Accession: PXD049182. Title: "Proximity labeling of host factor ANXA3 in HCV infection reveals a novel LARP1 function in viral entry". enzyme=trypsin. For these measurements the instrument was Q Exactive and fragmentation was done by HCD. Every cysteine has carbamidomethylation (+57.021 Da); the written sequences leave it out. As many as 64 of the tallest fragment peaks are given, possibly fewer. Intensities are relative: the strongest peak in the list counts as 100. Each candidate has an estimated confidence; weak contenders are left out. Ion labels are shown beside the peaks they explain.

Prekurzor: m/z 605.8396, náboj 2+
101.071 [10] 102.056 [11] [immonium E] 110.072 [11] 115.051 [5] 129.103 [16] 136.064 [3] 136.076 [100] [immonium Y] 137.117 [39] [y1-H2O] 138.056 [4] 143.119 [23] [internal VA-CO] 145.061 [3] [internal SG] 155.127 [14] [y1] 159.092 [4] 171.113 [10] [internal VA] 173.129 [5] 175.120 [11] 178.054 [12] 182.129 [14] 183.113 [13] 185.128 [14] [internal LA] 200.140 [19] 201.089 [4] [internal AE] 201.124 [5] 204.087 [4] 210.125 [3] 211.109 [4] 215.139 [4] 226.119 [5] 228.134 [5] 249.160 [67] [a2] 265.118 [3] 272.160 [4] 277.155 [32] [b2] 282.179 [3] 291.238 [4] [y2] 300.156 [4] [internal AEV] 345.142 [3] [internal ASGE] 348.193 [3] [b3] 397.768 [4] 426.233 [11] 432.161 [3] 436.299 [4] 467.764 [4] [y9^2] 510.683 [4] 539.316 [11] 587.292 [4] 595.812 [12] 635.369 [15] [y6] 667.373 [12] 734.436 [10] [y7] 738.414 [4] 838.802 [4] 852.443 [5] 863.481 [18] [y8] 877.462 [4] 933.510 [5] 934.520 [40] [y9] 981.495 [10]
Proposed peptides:
#1 YLAEVASGEK(+8.01)K(+8.01) [high]
Molecular formula: C41[13C]12H87N9[15N]4O18; Monoisotopic mass: 1209.6576 Da; Matched intensity: 61%; Cleavages seen: 6 of 10; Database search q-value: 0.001; Precursor neutral mass: 1209.665 Da